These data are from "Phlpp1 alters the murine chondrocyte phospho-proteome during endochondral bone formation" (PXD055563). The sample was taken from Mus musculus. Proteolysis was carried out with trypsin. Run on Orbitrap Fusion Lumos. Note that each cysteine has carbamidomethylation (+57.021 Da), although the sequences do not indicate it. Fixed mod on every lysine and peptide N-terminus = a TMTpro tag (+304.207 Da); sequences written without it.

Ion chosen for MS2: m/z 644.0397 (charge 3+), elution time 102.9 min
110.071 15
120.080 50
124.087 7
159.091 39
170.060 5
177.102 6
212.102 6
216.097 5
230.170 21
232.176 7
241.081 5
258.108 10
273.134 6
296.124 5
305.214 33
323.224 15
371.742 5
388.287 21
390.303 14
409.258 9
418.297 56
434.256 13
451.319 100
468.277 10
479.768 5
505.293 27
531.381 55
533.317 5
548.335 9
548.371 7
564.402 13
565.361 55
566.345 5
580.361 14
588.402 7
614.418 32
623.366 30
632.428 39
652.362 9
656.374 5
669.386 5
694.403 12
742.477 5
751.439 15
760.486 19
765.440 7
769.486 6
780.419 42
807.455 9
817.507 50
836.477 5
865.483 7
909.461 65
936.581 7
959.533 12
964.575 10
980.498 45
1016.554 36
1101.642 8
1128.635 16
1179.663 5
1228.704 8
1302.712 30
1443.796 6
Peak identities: F immonium 120.080 | W immonium 159.091 | int. TN 216.097 | tag ion 305.214 | a1+ 390.303 | b1+ 418.297 | y1+ 451.319 | b2+ 531.381 | y2-NH3+ 548.335 | y2+ 565.361 | b3-H2O+ 614.418 | b3+ 632.428 | b4-H2O+ 742.477 | y3+ 751.439 | b4+ 760.486 | b5+ 817.507 | y4+ 865.483 | a6+ 936.581 | b6+ 964.575 | b8+ 1179.663
Interpretation: LLTQGFTNWNK - confident, 99%
PTMs: only the fixed ones | Theoretical neutral mass: 1929.0969 Da | Matched intensity: 50% | Bond coverage: 10 of 10 | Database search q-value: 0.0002 | Source protein: SWI/SNF-related matrix-associated actin-dependent regulator of chromatin subfamily A member 5 (Smarca5, Q91ZW3) | Protein positions: 836-846 | Residues whose order the peaks leave open: none